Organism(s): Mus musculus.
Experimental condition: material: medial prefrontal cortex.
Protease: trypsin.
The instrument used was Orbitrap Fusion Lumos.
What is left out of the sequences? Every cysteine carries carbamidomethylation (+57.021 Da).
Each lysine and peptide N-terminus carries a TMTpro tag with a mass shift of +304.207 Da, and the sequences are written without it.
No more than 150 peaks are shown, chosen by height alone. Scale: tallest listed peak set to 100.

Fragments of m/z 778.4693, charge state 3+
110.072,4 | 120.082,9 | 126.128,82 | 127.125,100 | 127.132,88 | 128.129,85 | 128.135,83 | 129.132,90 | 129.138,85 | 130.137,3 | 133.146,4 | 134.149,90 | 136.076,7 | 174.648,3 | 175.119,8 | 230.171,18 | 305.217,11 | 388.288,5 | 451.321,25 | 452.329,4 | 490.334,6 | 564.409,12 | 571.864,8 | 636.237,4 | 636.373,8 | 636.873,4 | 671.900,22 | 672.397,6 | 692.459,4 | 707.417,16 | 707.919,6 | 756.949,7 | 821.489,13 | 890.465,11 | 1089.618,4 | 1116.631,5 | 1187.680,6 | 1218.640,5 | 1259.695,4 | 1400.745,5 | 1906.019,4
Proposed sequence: LKEYEAAVEQLK 99%
Precursor error: +1.6 ppm; Intensity explained: 90%; Bond coverage: 9 of 11; Measured neutral mass: 2332.386 Da; Order not fixed by the main ion series: L1-E3
Peak annotations: 451.321: y1, 564.409: y2, 692.459: y3, 821.489: y4, 490.334: b3++, 571.864: b4++, 636.373: b5++, 671.900: b6++, 707.417: b7++, 756.949: b8++, 136.076: imm. Y, 305.217: tag ion, 126.128: reporter, 127.125: reporter, 127.132: reporter, 128.129: reporter, 128.135: reporter, 129.132: reporter, 129.138: reporter, 130.137: reporter, 133.146: reporter, 134.149: reporter, 636.873: b5++ isotope, 672.397: b6++ isotope, 707.919: b7++ isotope